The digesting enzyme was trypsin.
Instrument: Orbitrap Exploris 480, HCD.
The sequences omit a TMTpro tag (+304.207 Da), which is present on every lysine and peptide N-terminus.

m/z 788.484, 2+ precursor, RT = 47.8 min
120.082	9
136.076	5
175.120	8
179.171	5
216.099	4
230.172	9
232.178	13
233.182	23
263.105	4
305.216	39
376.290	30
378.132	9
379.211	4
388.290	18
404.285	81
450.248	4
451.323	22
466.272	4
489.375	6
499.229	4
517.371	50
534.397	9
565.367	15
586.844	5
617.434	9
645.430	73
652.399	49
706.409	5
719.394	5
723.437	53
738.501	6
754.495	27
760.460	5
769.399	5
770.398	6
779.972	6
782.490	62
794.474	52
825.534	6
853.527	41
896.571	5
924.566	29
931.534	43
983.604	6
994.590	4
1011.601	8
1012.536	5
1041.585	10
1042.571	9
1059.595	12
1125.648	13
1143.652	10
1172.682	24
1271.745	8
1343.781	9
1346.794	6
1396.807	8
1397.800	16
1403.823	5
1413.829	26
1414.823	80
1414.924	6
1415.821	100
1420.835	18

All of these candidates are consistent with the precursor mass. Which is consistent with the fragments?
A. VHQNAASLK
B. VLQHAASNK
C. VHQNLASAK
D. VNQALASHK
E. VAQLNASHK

Choice B, VLQHAASNK. Matched b and y ions by option: 6 for A, 18 for B, 5 for C, 5 for D and 5 for E.

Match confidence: 99%
Peaks accounted for:
| m/z | ion |
|---|---|
| 305.216 | tag ion |
| 376.290 | a1 |
| 379.211 | int. LQH |
| 404.285 | b1 |
| 450.248 | int. LQHA |
| 451.323 | y1 |
| 466.272 | y6++ |
| 489.375 | a2 |
| 517.371 | b2 |
| 565.367 | y2 |
| 586.844 | y8++ |
| 617.434 | a3 |
| 645.430 | b3 |
| 652.399 | y3 |
| 706.409 | y4-NH3 |
| 723.437 | y4 |
| 754.495 | a4 |
| 779.972 | p-NH3++ |
| 782.490 | b4 |
| 794.474 | y5 |
| 825.534 | a5 |
| 853.527 | b5 |
| 896.571 | a6 |
| 924.566 | b6 |
| 931.534 | y6 |
| 983.604 | a7 |
| 1011.601 | b7 |
| 1041.585 | y7-H2O |
| 1042.571 | y7-NH3 |
| 1059.595 | y7 |
| 1125.648 | b8 |
| 1172.682 | y8 |